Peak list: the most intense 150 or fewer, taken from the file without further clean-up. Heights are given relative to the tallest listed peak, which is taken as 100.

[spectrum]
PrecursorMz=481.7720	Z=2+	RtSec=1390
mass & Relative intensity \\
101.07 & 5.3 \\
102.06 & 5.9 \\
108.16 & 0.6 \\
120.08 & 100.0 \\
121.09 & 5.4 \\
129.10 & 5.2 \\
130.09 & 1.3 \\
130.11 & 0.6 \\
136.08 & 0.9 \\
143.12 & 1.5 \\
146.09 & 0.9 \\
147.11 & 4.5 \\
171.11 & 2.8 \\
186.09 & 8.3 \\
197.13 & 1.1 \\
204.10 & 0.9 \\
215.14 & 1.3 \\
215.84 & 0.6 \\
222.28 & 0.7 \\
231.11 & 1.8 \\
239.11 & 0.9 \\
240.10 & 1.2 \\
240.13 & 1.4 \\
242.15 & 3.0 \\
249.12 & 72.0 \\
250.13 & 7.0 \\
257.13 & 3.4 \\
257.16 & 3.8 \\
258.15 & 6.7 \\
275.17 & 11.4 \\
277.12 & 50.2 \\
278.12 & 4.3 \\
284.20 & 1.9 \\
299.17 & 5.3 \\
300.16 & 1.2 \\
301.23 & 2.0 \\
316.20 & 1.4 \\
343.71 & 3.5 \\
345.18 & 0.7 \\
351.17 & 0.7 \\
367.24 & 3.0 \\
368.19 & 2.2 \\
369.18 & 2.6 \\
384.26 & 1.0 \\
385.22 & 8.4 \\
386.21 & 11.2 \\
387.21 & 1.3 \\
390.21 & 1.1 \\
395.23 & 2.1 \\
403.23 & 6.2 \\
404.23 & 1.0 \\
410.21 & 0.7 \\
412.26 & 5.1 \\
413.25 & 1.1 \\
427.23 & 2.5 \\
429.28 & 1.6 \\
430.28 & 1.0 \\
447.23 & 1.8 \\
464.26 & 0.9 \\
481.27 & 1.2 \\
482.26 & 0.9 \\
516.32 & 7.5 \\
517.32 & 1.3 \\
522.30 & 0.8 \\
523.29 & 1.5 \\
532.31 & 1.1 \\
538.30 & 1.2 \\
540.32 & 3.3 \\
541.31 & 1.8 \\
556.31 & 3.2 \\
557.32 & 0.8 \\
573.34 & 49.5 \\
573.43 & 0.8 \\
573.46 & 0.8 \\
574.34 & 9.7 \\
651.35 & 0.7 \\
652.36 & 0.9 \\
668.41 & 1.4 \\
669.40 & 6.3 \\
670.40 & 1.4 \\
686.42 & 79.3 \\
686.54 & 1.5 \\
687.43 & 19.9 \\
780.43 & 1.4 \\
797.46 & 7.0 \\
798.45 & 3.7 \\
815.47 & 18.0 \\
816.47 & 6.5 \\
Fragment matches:
101.07 → Imm-Q
102.06 → Imm-E
120.08 → Imm-F
121.09 → Imm-F isotope
129.10 → y1-H2O
130.09 → y1-NH3
130.11 → y1-H2O isotope
143.12 → LG-CO internal
147.11 → y1
171.11 → LG internal
242.15 → LQ internal
249.12 → a2
250.13 → a2 isotope
257.13 → QQ internal
257.16 → y2-H2O
258.15 → y2-NH3
275.17 → y2
277.12 → b2
278.12 → b2 isotope
284.20 → LGL internal
299.17 → GLQ internal
300.16 → ELG internal
343.71 → y6²⁺
385.22 → y3-H2O
386.21 → y3-NH3
387.21 → y3-NH3 isotope
390.21 → b3
403.23 → y3
404.23 → y3 isotope
412.26 → LGLQ internal
427.23 → GLQQ internal
447.23 → b4
516.32 → y4
517.32 → y4 isotope
556.31 → y5-NH3
557.32 → y5-NH3 isotope
573.34 → y5
574.34 → y5 isotope
669.40 → y6-NH3
670.40 → y6-NH3 isotope
686.42 → y6
687.43 → y6 isotope
797.46 → y7-H2O
815.47 → y7
816.47 → y7 isotope
Suggested sequence: FELGLQQK
Confidence in the match: confident, 99%
Mods: none
Chemical formula: C44H71N11O13
Calculated monoisotopic mass: 961.5233 Da
Error: +6.4 ppm
Cleavages seen: 7 of 7
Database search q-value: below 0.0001
From protein: Acyl-CoA dehydrogenase (C3Y92_01775, A0A4P6HGH3)
Residues: 324-331

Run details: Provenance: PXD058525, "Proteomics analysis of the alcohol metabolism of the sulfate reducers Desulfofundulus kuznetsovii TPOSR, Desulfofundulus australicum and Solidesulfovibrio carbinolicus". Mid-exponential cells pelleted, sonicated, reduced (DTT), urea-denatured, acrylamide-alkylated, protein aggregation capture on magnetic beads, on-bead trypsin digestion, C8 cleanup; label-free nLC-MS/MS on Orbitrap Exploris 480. Experimental condition: material: cells; genotype: wild type; treatment: electron donor: ethanol; dose: 20 mM; medium: sulfate basal medium with cobalt and vitamin B12; time: mid-exponential phase. enzyme=trypsin. MS instrument: Orbitrap Exploris 480 | fragmentation: HCD.